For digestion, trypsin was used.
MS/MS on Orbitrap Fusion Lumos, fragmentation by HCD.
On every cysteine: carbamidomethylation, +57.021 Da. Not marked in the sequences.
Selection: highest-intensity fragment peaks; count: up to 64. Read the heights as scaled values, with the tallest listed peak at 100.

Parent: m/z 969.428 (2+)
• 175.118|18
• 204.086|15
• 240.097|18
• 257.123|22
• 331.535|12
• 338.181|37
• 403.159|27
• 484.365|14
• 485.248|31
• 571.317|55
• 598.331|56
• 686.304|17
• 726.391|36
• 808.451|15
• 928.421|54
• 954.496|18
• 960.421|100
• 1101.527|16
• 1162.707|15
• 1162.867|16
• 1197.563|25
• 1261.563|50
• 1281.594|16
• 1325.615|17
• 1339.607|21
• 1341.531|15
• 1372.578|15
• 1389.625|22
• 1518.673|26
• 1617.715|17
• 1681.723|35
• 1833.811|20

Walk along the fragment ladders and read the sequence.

The precursor at m/z 969.428 with charge 2+ has a neutral mass of 1936.841 Da.

y series | from C-terminus | start H2O + H+ (19.018):
y1 175.118: +156.100 = R
y2 338.181: +163.063 = Y
y3 485.248: +147.067 = F
y4 598.331: +113.083 = L/I
y5 726.391: +128.060 = Q
y7 954.496: +228.105 = perhaps D + L/I, or E + V, or M + P, or N + N (order unknown)
y8 1101.527: +147.031 = M(+15.99)
y9 1261.563: +160.036 = C(+57.02)
y10 1389.625: +128.062 = Q
y11 1518.673: +129.048 = E
y12 1681.723: +163.050 = Y
Intact peptide (MH+) less the final y ion: 256.13 = a gap consistent with Q + Q

These singly charged ions give only part of the sequence: [gap 256.13]YEQCM(ox)[gap 228.105]QLFYR. I and L are not distinguished.

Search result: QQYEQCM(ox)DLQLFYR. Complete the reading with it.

256.13: QQ, 256.117 by calculation
228.105: DL, 228.111 by calculation
Calculated mass 1936.845 Da; observed 1936.841 Da.

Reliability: 0.99
Assigned peaks: y1 = 175.118, y2 = 338.181, y3 = 485.248, y4 = 598.331, y5 = 726.391, y7 = 954.496, y8 = 1101.527, y9 = 1261.563, y10 = 1389.625, y11 = 1518.673, y12 = 1681.723, b2 = 257.123, y9-CH4SO = 1197.563, y10-CH4SO = 1325.615, y10-H2O++ = 686.304, b2-NH3 = 240.097, b3-NH3 = 403.159, precursor-H2O++ = 960.421